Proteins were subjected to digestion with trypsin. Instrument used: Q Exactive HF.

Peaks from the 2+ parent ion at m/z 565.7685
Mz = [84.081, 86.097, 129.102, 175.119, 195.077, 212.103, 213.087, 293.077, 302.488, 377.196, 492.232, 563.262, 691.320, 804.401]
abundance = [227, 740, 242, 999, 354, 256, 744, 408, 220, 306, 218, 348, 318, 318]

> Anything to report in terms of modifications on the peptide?
No, there is none to report.

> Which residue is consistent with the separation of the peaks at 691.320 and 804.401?
Measured gap 113.081 versus residue mass 113.084: a match to leucine or isoleucine (L/I).

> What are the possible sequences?
NPDLQADMAR
Reliability: 99%

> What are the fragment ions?
immonium L/I (86.097) | y1 (175.119) | b2-NH3 (195.077) | b2 (212.103) | internal PD (213.087) | y3 (377.196) | y5 (563.262) | y6 (691.320) | y7 (804.401)